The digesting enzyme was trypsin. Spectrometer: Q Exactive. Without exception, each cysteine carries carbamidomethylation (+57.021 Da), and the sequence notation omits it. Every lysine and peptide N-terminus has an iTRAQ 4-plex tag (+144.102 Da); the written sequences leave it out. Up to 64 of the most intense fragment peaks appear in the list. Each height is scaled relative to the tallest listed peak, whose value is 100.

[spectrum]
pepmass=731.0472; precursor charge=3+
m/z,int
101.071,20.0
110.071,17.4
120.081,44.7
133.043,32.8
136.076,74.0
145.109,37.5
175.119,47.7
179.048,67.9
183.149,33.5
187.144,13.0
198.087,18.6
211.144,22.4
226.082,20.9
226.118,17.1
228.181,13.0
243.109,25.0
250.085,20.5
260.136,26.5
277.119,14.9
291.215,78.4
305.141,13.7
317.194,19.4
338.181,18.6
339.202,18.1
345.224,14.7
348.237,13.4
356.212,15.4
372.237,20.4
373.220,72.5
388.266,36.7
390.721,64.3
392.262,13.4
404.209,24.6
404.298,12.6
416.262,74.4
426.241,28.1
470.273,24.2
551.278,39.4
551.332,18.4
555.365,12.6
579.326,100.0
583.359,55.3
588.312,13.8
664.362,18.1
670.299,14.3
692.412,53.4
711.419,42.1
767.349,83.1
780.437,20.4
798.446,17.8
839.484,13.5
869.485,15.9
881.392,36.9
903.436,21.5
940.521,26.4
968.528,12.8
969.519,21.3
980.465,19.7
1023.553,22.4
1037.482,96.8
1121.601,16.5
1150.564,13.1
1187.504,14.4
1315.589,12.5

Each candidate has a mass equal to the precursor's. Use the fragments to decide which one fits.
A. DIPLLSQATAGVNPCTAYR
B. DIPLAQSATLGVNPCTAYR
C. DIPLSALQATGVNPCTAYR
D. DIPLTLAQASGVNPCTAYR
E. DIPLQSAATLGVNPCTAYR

E, that is, DIPLQSAATLGVNPCTAYR.

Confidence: confident
Explained peaks:
175.119: y1
338.181: y2
670.299: y5
767.349: y6
881.392: y7
980.465: y8
1037.482: y9
1150.564: y10
260.136: b1
373.220: b2
470.273: b3
583.359: b4
711.419: b5
798.446: b6
869.485: b7
940.521: b8
780.437: b6-H2O
1023.553: b9-H2O
345.224: a2
555.365: a4
339.202: int(PLQ)
101.071: immonium Q
133.043: immonium C(cam)
136.076: immonium Y
145.109: cleaved tag